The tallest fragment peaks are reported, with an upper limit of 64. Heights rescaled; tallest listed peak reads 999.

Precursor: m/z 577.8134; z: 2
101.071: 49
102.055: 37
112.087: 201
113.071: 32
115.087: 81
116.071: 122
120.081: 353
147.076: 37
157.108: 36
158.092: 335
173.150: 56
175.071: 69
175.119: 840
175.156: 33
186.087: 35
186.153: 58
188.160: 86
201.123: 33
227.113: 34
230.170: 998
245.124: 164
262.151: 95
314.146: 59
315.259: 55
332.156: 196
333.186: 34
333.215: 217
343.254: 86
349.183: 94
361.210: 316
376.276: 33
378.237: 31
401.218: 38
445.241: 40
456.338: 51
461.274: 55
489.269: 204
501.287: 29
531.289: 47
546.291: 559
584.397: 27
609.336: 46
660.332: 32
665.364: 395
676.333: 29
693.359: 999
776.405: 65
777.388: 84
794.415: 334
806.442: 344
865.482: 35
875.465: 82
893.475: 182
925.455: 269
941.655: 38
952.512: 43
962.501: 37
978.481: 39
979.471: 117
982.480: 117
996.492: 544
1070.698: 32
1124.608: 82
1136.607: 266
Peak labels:
  101.071 imm Q
  112.087 imm R-NH3
  120.081 imm F
  147.076 int(SS-CO)
  157.108 y1-H2O
  158.092 y1-NH3
  175.071 int(SS)
  175.119 y1
  186.087 int(QG)
  201.123 int(IS)
  230.170 whole tag
  245.124 y2-NH3
  262.151 y2
  332.156 y3-NH3
  333.215 a1
  349.183 y3
  361.210 b1
  445.241 y4-NH3
  461.274 a2
  489.269 b2
  546.291 b3
  609.336 y5
  665.364 a4
  676.333 b4-NH3
  693.359 b4
  776.405 y7-H2O
  777.388 y7-NH3
  794.415 y7
  806.442 b5
  865.482 a6
  875.465 b6-H2O
  893.475 b6
  962.501 b7-H2O
Suggested sequence: (tmt)-MQGFISSR (secure, 99%)
Modifications: a TMT 6/10/11-plex tag on the N-terminus | Precursor error: +0.5 ppm | Explained intensity: 74% | Backbone bonds with an ion: 7 of 7 | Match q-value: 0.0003 | Neutral mass: 1153.612 Da | Residues whose order the peaks leave open: none

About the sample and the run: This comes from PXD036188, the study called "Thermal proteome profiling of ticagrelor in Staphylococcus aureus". Sample source (organism): Staphylococcus aureus. Protease: trypsin. Source instrument: Q Exactive.